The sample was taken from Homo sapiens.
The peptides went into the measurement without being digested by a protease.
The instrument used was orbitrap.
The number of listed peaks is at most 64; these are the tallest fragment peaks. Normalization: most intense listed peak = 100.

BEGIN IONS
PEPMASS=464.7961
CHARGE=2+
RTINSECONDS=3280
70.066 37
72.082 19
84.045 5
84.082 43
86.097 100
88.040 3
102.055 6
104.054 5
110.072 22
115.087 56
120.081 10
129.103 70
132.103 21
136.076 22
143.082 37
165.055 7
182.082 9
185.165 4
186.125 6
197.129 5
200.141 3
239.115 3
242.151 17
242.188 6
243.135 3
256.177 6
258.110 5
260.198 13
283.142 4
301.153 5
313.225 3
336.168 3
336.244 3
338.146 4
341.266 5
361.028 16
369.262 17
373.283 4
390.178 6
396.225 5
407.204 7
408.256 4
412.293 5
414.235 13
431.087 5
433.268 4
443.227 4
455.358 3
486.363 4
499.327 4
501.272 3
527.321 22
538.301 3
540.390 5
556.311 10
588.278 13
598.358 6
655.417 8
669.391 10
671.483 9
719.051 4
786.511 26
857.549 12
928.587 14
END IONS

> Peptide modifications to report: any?
No, nothing to report.

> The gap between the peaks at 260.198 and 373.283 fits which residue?
The peaks are 113.085 apart, matching leucine or isoleucine (L/I) with residue mass 113.084.

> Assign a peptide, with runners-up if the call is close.
AADGKLLKL
Certainty: 99%

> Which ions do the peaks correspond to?
imm K-NH3	84.082
imm L/I	86.097
imm D	88.040
a2	115.087
y1	132.103
b2	143.082
y2-H2O	242.188
b3	258.110
y2	260.198
internal DGK	301.153
y6++	336.244
y3	373.283
internal GKLL	412.293
internal DGKL	414.235
b5	443.227
y4	486.363
b6-H2O	538.301
b6	556.311
b7	669.391
y6	671.483
y7	786.511
y8	857.549
parent	928.587

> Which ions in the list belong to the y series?
y1, y2, y3, y4, y6, y7 and y8.